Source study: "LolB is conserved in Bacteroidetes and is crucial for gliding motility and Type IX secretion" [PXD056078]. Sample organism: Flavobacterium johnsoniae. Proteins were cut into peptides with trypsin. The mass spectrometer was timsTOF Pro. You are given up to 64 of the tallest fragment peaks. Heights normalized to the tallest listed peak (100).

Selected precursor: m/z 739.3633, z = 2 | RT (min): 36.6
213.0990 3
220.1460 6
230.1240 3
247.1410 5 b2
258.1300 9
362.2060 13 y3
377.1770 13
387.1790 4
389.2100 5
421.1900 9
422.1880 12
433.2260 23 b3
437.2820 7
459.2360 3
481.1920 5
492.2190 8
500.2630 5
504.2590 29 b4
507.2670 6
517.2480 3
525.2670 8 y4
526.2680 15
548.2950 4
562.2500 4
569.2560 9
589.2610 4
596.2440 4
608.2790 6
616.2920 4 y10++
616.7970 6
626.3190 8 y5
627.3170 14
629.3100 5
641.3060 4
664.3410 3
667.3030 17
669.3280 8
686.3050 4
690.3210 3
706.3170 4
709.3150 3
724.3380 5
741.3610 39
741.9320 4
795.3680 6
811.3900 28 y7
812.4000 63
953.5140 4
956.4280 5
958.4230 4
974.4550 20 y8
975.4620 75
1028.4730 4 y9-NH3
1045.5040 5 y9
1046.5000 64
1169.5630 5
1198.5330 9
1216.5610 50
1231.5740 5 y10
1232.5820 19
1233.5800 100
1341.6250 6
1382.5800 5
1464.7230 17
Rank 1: FVWAYANTYSQK - near certain, 99%
Chemical formula: C71H96N16O19 | Theoretical neutral mass: 1476.7038 Da | Precursor mass error: +5.6 ppm | Precursor neutral mass: 1476.712 Da | Residues the ladder does not order: F1-V2, A6-N7, S10-K12